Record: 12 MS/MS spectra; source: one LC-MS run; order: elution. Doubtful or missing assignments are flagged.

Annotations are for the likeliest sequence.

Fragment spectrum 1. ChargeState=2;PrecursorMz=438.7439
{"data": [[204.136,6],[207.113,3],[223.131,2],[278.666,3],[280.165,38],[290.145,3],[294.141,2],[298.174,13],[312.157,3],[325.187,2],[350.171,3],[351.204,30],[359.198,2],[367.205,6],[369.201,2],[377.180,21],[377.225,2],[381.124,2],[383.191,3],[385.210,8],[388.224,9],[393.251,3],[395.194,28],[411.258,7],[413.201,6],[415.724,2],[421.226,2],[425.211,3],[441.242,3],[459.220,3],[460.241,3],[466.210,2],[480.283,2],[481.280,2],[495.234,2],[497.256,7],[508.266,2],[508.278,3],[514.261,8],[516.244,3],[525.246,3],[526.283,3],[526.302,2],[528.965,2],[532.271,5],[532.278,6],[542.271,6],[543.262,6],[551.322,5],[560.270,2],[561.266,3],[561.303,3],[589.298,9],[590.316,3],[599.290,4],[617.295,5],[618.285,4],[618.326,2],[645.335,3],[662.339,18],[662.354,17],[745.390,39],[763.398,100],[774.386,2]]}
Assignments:
204.136 → y2 +GK
351.204 → y3 +F
551.322 → y5 +IS
763.398 → y7 +ET[Dehydrated]
526.283 → b5
745.390 → y7-H2O
508.278 → b5-H2O
298.174 → a3
Putative IDs:
* IET[Dehydrated]ISFGK: possible
* IE[Dehydrated]TISFGK: unlikely

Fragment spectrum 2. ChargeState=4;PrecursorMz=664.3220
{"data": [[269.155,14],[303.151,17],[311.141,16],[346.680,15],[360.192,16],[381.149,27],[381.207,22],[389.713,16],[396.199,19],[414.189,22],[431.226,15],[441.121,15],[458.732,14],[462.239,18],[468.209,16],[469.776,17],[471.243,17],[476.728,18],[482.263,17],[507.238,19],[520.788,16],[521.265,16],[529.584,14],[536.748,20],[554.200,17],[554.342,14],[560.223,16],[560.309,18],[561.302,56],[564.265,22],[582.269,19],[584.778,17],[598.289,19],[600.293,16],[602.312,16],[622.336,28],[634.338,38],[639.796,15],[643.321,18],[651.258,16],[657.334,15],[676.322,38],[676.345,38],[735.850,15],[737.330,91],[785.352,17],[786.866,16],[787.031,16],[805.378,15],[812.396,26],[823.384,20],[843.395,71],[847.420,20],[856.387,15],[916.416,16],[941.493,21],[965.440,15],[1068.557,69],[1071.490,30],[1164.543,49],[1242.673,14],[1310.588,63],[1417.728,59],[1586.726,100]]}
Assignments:
561.302 → y5
676.322 → y6 +N[Deamidated]
1071.490 → y10
737.330 → y13++ +C[Carbamidomethyl]EL
1586.726 → y14 +I
529.584 → y14+++
843.395 → y15++ +V
622.336 → b6
1068.557 → b10
735.850 → b13++ +IC[Carbamidomethyl]E
785.352 → y14-NH3++
916.416 → y16-NH3++
303.151 → b6-NH3++
346.680 → b7-NH3++
476.728 → b9-NH3++
360.192 → internal PYV
Putative IDs:
* KIGADHSPYVIC[Carbamidomethyl]ELSGNHN[Deamidated]GSLER: probable
Modified residues: carbamidomethylation on C12 and deamidation on N19
Precursor error: +1.3 ppm
Explained intensity: 38%
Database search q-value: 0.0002

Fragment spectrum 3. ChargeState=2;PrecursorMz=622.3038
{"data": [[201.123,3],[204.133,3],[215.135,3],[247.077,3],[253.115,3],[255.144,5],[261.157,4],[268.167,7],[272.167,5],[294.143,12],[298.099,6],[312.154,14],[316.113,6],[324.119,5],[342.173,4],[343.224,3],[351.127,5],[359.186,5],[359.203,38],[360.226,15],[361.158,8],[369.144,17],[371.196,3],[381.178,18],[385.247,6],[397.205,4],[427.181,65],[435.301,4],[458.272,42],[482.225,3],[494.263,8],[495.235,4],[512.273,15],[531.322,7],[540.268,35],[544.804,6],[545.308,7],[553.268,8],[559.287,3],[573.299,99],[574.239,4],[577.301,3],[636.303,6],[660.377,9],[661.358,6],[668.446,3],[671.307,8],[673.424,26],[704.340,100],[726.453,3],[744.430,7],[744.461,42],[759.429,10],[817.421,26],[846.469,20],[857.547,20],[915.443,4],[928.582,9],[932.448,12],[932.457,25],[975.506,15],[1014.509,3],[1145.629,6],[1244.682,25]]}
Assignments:
359.203 → y3 +SPR
458.272 → y4 +V
573.299 → y5 +D
704.340 → y6 +M
817.421 → y7 +L
932.448 → y8 +D
312.154 → b3 +[Glu->pyro-Glu]-ETV
427.181 → b4 +D
540.268 → b5 +L
671.307 → b6 +M
255.144 → y2-NH3
342.173 → y3-NH3
294.143 → b3-H2O
512.273 → a5
201.123 → internal TV
Putative IDs:
* [Glu->pyro-Glu]-ETVDLMDVSPR: likely

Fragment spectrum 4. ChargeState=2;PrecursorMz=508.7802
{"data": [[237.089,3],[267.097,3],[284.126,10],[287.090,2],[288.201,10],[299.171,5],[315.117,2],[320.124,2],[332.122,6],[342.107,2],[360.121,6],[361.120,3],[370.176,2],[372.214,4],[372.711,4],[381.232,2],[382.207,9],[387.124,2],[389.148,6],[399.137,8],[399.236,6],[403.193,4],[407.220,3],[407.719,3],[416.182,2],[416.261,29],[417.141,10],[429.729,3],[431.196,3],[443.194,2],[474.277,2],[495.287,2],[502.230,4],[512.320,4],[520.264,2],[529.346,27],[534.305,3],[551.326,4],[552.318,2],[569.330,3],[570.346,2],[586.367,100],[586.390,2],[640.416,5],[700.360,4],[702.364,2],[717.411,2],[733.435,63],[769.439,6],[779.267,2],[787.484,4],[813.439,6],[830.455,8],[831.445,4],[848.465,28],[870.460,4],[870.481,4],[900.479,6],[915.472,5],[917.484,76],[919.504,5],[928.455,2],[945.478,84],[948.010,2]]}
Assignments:
288.201 → y2 +LR
416.261 → y3 +Q
529.346 → y4 +L
586.367 → y5 +G
733.435 → y6 +F
848.465 → y7 +D
917.484 → y8 +S[Dehydrated]
284.126 → b3 +VS[Dehydrated]D
431.196 → b4 +F
399.236 → y3-NH3
512.320 → y4-NH3
830.455 → y7-H2O
299.171 → internal GLQ
320.124 → internal DFG
332.122 → internal S[Dehydrated]DF
389.148 → internal S[Dehydrated]DFG
Putative IDs:
* VS[Dehydrated]DFGLQLR: probable
Modified residues: dehydration on S2
Precursor error: +0.8 ppm
Explained intensity: 61%
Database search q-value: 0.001

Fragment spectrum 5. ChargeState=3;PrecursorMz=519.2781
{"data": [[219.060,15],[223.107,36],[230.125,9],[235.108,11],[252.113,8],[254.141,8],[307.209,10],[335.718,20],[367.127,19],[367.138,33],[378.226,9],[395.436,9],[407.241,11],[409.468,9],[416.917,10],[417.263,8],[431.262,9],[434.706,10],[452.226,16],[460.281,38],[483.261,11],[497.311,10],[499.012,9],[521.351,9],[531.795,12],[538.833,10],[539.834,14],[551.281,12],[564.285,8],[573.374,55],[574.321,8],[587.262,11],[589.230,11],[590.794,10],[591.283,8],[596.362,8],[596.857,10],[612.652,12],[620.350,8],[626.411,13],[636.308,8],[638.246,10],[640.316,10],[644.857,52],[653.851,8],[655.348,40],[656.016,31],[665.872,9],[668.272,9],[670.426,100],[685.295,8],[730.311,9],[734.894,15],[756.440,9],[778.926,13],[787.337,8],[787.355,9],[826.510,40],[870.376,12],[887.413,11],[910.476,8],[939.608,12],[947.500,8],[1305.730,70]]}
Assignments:
460.281 → y4
573.374 → y5 +L
670.426 → y6 +P
335.718 → y6++
826.510 → y8 +GV
939.608 → y9 +I
538.833 → y10++ +H
1305.730 → y12 +N[Deamidated]N
734.894 → y13++ +Y
730.311 → b6
787.337 → b7 +G
644.857 → y12-NH3++
434.706 → b8-H2O++
590.794 → b11-NH3++
223.107 → a2
367.138 → internal N[Deamidated]NH
407.241 → internal HIGV
Putative IDs:
* SYN[Deamidated]NHIGVPLTLAR: possible
* SYNN[Deamidated]HIGVPLTLAR: possible

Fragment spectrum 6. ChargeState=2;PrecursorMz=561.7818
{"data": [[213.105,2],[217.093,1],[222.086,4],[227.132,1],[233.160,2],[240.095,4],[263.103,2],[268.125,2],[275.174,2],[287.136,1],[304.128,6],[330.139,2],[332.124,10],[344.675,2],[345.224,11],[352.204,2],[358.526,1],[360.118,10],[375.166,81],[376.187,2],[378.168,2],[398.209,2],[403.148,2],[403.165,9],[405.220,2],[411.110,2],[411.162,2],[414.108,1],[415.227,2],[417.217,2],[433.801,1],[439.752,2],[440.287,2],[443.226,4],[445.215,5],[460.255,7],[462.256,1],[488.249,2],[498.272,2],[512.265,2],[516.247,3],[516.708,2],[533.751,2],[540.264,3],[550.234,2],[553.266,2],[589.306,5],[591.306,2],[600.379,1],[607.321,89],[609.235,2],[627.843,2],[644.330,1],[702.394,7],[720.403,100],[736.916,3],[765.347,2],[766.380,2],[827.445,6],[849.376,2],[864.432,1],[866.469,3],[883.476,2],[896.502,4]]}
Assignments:
345.224 → y3 +AVR
460.255 → y4 +D
607.321 → y5 +F
720.403 → y6 +I
883.476 → y7 +Y
240.095 → b3 +AD[Dehydrated]A
403.165 → b4 +Y
516.247 → b5 +I
849.376 → b8 +FDA
443.226 → y4-NH3
589.306 → y5-H2O
702.394 → y6-H2O
222.086 → b3-H2O
375.166 → a4
488.249 → a5
553.266 → parent-NH3++
263.103 → internal FD
332.124 → internal D[Dehydrated]AY
376.187 → internal IFD
Putative IDs:
* AD[Dehydrated]AYIFDAVR: probable
Modified residues: dehydration on D2
Precursor error: -1.3 ppm
Explained intensity: 77%
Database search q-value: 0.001

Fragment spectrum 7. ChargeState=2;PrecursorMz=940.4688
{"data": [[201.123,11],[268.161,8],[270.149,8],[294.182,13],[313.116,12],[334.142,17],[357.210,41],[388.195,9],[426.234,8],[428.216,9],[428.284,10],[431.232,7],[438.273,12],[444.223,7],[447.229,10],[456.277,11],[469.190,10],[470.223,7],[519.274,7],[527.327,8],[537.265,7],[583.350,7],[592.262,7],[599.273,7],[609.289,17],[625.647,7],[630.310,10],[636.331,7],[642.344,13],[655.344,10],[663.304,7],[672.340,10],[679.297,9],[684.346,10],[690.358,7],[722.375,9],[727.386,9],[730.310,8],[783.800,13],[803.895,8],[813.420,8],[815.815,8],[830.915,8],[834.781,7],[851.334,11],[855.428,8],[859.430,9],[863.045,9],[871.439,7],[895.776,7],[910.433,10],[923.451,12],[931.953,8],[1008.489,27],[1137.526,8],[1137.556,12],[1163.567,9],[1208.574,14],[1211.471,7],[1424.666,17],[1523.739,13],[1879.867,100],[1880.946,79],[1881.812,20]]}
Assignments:
294.182 → y2 +FK
609.289 → y5 +DEA
722.375 → y6 +I
1008.489 → y9 +SAQ
1137.556 → y10 +Q[Deamidated]
1208.574 → y11 +A
1424.666 → y13 +SE
1523.739 → y14 +V
201.123 → b2 +TV
357.210 → b4 +GV
456.277 → b5 +V
592.262 → y5-NH3
438.273 → b5-H2O
428.284 → a5
931.953 → parent-NH3++
428.216 → internal AQID
Putative IDs:
* TVGVVSEAQ[Deamidated]SAQIDEAFK: probable
Modified residues: deamidation on Q9
Precursor error: +1.0 ppm
Explained intensity: 28%
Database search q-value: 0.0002

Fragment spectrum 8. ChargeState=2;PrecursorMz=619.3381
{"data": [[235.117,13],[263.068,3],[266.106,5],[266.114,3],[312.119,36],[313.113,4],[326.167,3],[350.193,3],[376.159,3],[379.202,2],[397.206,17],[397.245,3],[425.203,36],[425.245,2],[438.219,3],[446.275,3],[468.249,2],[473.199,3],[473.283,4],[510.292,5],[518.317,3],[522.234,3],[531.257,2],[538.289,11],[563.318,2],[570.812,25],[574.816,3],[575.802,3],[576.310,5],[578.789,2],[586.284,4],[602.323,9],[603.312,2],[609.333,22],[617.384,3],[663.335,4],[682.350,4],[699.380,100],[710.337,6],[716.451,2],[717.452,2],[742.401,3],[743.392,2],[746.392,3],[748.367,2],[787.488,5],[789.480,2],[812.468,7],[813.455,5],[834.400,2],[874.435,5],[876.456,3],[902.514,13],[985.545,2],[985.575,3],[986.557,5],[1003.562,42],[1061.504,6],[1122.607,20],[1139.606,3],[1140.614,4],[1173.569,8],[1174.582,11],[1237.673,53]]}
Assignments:
518.317 → y4
617.384 → y5 +V
716.451 → y6 +V
787.488 → y7 +A
902.514 → y8 +D
1003.562 → y9 +T
1140.614 → y10 +H
570.812 → y10++
235.117 → b2 +PH
522.234 → b5 +TDA
985.545 → y9-H2O
1122.607 → y10-H2O
1237.673 → parent
Putative IDs:
* PHTDAVVMLVR: confident
Modified residues: none
Precursor error: -2.6 ppm
Explained intensity: 33%
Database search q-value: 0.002

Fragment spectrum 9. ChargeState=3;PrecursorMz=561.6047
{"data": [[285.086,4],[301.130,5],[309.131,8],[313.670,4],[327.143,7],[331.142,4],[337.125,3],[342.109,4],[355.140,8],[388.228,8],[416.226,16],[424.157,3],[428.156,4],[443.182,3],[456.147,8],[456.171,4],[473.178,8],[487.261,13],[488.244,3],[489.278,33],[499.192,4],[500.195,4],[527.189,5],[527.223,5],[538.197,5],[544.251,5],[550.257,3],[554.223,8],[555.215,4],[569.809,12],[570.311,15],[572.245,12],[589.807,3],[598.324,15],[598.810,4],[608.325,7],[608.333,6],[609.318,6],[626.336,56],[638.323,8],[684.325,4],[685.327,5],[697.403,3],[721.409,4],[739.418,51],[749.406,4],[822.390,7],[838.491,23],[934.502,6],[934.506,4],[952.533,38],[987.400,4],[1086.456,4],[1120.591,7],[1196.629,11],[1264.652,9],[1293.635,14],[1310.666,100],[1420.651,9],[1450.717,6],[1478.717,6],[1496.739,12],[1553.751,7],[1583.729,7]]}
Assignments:
388.228 → y4
489.278 → y5 +T
626.336 → y6 +H
313.670 → y6++
739.418 → y7 +L
838.491 → y8 +V
952.533 → y9 +N
569.809 → y10++ +W
598.324 → y11++ +G
1310.666 → y12 +N[Deamidated]
1496.739 → y13 +W
1553.751 → y14 +G
608.325 → y6-H2O
609.318 → y6-NH3
721.409 → y7-H2O
934.506 → y9-H2O
1120.591 → y10-H2O
589.807 → y11-NH3++
1293.635 → y12-NH3
1478.717 → y13-H2O
355.140 → b3-H2O
527.189 → b5-H2O
1420.651 → b13-NH3
301.130 → internal WN
473.178 → internal N[Deamidated]GWN
570.311 → y10++ isotope
Putative IDs:
* EGWN[Deamidated]GWNVLHTAAAR: confident
Modified residues: deamidation on N4
Precursor error: -2.3 ppm
Explained intensity: 67%

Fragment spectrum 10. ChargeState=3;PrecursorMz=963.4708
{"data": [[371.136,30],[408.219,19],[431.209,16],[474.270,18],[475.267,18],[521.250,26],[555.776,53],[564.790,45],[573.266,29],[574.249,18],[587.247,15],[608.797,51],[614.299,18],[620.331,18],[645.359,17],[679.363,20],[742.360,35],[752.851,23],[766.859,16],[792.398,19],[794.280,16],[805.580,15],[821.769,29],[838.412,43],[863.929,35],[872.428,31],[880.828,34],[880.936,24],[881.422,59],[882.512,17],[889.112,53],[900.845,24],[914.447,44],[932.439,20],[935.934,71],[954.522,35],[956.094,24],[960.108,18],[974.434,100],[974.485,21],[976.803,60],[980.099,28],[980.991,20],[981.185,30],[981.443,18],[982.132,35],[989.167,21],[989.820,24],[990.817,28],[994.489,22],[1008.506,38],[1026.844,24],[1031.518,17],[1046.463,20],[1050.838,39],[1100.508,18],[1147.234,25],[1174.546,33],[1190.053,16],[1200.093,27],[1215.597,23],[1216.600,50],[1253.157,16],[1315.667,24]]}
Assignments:
474.270 → y4
932.439 → y9
1031.518 → y10 +V
564.790 → y11++ +P
1215.597 → y12 +S
872.428 → y17++
1046.463 → b10
573.266 → b11++ +V
880.936 → b17++
914.447 → y9-H2O
555.776 → y11-H2O++
863.929 → y17-NH3++
614.299 → b12-NH3++
Putative IDs:
* N[Deamidated]GLDTSKVDDVVLGC[Carbamidomethyl]VSPVGEQGSDIAR: likely

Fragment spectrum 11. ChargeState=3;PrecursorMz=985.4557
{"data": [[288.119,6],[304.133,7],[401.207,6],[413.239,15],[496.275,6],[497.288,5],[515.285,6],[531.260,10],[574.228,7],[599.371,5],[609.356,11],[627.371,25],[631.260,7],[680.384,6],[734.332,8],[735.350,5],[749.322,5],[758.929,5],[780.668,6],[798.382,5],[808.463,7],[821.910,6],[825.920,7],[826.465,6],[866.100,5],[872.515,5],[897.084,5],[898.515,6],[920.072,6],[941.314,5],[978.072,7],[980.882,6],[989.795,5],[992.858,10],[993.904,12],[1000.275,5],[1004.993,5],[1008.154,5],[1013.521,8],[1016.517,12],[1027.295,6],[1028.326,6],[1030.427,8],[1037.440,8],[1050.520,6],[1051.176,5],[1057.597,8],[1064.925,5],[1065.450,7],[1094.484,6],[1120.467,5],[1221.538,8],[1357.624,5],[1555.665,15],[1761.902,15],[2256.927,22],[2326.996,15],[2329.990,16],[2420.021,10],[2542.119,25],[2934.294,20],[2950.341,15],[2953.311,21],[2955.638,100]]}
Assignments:
734.332 → y7
1094.484 → y10 +SC[Carbamidomethyl]L
1555.665 → y14
993.904 → y18++
2256.927 → y21 +QAA
2542.119 → y24 +TIA
413.239 → b4
627.371 → b6 +TI
826.465 → b8 +AQ
1120.467 → y21-NH3++
496.275 → b5-H2O
609.356 → b6-H2O
808.463 → b8-H2O
599.371 → a6
Putative IDs:
* GELLTIAQAAGMNEAQFN[Deamidated]SC[Carbamidomethyl]LSDENAAK: possible
* GELLTIAQAAGMNEAQ[Deamidated]FNSC[Carbamidomethyl]LSDENAAK: unlikely

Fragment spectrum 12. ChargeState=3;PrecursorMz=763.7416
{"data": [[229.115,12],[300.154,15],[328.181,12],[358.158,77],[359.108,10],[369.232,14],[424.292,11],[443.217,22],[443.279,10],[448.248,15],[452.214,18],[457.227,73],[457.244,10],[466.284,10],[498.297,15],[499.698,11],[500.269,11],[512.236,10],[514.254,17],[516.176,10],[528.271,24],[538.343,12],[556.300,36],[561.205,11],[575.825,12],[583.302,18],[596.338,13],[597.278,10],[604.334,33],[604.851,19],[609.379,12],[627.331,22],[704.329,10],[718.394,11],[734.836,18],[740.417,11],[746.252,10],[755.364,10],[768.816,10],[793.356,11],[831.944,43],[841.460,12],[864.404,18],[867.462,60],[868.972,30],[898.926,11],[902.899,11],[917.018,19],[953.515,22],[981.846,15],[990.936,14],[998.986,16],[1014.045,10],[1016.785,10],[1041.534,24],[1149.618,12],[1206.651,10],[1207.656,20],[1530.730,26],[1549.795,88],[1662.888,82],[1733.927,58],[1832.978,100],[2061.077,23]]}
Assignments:
538.343 → y4
609.379 → y5 +A
953.515 → y8 +ETN
1149.618 → y10 +PV
1206.651 → y11 +G
1549.795 → y14 +N[Deamidated]DL
1662.888 → y15 +I
831.944 → y15++
1733.927 → y16 +A
867.462 → y16++
1832.978 → y17 +V
2061.077 → y19 +EV
229.115 → b2 +DI
358.158 → b3 +E
457.227 → b4 +V
556.300 → b5 +V
627.331 → b6 +A
740.417 → b7 +I
300.154 → internal AIN[Deamidated]
Putative IDs:
* DIEVVAIN[Deamidated]DLGPVETNAHLLR: probable
Modified residues: deamidation on N8
Precursor error: +0.8 ppm
Explained intensity: 54%
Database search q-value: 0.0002

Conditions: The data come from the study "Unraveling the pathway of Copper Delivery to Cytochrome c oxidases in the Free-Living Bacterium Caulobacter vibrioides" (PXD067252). Origin (species): Caulobacter vibrioides NA1000. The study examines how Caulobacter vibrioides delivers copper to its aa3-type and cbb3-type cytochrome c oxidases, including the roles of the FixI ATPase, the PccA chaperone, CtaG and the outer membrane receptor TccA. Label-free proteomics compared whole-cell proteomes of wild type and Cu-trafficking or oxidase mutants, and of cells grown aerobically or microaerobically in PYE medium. Conditions of this sample: strain: NA1000; material: whole cells. Protein cleavage by trypsin. The instrument was timsTOF Pro.